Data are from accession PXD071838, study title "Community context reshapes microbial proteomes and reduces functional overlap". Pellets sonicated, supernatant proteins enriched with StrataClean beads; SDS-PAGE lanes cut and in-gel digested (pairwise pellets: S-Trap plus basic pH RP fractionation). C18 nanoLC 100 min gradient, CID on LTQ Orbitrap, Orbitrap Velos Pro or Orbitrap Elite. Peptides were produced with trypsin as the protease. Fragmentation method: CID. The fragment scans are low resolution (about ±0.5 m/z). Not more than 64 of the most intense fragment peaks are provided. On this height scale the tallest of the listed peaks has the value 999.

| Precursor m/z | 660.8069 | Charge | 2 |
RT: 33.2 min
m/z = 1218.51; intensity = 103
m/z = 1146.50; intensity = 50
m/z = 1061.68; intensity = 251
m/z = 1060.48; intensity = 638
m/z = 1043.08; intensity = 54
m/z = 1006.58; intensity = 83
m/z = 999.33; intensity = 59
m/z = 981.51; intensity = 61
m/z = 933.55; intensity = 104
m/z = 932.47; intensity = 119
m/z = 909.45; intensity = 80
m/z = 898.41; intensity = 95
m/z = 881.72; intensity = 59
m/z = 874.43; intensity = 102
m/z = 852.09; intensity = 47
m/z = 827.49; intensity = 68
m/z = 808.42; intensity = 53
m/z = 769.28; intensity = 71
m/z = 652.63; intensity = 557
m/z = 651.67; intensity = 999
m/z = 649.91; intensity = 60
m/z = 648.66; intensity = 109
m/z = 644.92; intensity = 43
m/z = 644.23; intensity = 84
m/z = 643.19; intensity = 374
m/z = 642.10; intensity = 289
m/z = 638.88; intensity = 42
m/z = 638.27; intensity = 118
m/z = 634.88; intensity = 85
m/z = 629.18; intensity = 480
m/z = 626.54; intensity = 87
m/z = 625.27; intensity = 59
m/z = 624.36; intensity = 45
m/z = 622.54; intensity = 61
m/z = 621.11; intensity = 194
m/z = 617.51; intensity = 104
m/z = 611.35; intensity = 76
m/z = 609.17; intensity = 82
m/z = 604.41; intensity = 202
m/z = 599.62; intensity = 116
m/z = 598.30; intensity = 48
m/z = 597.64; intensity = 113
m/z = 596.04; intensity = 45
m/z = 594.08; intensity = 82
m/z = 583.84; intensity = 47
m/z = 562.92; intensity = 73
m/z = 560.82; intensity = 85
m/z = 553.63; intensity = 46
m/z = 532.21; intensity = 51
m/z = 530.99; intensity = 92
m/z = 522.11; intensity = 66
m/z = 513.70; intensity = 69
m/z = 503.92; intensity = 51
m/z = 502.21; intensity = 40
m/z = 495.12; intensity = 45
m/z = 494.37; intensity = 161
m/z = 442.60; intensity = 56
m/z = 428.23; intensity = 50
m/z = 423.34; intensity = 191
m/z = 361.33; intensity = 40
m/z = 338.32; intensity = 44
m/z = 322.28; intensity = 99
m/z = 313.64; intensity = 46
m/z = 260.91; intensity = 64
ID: IM[Oxidation]QYM[Oxidation]QATFR
Match confidence: high, 99%
Lower-ranked matches: none found
Formula: C57H89N15O17S2; Error: -0.7 ppm; Cleavages seen: 6 of 9; Source protein: Beta-mannosidase B (SAMN02745229_03209, A0A1M6BTM0); Residues: 547-556; Organism: Butyrivibrio fibrisolvens; Observed mass: 1319.599 Da; Stretches of unproven order: I1-M2, Y4-Q6
Fragment ions: y2 at 322.28 | a3 at 361.33 | y3 at 423.34 | y4 at 494.37 | y8++ at 530.99 | y5-H2O or y9++ at 604.41 | precursor-H2O++ at 651.67 | b6 at 827.49 | b7 at 898.41 | y7 at 932.47 | b8-H2O at 981.51 | y8 at 1060.48 | b9 at 1146.50